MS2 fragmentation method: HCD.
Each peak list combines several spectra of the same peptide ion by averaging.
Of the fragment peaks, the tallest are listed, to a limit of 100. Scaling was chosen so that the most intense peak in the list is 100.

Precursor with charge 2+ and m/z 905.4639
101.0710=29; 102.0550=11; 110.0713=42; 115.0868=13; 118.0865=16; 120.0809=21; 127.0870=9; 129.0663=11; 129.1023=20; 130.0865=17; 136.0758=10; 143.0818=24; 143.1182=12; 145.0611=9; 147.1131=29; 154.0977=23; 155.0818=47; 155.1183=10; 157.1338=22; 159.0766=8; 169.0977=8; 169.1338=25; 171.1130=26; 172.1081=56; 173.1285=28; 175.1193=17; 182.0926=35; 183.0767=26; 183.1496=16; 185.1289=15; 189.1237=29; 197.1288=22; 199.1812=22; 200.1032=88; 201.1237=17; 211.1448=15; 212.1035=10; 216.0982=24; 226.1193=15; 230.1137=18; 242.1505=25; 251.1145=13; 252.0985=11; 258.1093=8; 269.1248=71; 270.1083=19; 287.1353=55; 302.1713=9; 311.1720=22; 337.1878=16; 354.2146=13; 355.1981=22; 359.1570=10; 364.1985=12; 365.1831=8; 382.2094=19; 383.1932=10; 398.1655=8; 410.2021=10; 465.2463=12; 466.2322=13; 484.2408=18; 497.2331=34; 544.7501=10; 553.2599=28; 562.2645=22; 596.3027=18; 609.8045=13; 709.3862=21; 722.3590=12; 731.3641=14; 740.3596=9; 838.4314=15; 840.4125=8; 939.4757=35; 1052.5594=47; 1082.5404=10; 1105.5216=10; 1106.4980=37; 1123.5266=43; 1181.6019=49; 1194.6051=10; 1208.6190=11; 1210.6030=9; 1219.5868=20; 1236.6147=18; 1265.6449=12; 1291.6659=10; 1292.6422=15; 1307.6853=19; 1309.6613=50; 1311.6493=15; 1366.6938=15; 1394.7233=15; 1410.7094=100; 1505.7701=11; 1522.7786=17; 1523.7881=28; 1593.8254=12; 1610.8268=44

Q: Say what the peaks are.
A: a1 at 101.07, imm E at 102.06, internal AA-CO at 115.09, internal GA at 129.07, internal AA at 143.08, internal SG at 145.06, internal AS at 159.08, a2 at 172.11, internal SI-CO at 173.13, b2-H2O at 182.09, b2-NH3 at 183.08, b2 at 200.10, internal SI at 201.12, internal TQ-H2O at 212.10, internal SGA at 216.10, internal TQ at 230.11, internal QE at 258.11, b3-H2O at 269.12, b3-NH3 at 270.11, b3 at 287.14, internal SIT at 302.17, internal TQE at 359.16, b4-H2O at 382.21, b4-NH3 at 383.19, y5 at 410.20, b5-NH3 at 484.24, y6 at 497.23, y7 at 596.30, y8 at 709.39, b7-H2O at 740.36, y9 at 838.43, y10 at 939.48, y11 at 1052.56, y12 at 1181.60, y13-NH3 at 1292.64, y13 at 1309.66, y14 at 1410.71, y15-H2O at 1505.77, y15 at 1523.79, y16 at 1610.83

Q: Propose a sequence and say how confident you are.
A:
1) QASITQELTEIVSGAAAV and a sodium ion in place of a proton (+21.982 Da), position not fixed by the fragments (confidence 99%)

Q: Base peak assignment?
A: Ion: y14. m/z: 1410.7094. Corresponds to the last 14 residues (TQELTEIVSGAAAV), charge 1+.

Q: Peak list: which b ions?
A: b2 and b3.